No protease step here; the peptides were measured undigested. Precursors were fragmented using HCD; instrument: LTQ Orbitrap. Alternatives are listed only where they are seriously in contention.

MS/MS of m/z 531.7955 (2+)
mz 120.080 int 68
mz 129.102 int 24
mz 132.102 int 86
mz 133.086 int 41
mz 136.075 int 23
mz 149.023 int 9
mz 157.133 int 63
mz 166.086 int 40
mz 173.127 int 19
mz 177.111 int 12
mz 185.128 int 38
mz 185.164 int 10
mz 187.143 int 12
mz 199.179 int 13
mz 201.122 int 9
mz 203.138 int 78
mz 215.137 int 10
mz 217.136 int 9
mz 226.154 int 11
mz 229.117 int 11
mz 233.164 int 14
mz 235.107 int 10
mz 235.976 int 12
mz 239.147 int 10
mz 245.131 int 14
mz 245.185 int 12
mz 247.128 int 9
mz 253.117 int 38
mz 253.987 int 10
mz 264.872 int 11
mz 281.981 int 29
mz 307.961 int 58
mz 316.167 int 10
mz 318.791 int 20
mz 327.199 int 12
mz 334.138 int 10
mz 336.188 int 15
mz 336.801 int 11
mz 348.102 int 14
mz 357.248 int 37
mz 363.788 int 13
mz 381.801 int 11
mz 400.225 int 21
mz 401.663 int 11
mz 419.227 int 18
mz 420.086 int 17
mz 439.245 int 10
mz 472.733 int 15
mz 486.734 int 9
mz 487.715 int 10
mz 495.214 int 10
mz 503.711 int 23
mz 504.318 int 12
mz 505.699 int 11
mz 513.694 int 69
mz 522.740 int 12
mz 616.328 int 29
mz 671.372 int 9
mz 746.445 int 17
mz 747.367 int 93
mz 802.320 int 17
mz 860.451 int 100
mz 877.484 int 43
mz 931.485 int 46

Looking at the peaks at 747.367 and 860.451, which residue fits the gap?
gap=113.084; residue=leucine or isoleucine (L/I); residue mass=113.084

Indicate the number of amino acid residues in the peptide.
Length: 9 residues.

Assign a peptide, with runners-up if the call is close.
KMVAWMIAL [probable]

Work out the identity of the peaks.
- b7, 860.451
- b6, 747.367
- y1, 132.102
- y2, 203.138
- b8, 931.485
- b5, 616.328
Likely also present: ALMELFPKL (2+), giving b2 185.128, b3 316.167, y3 357.248, y4 504.318, y6 746.445, y7 877.484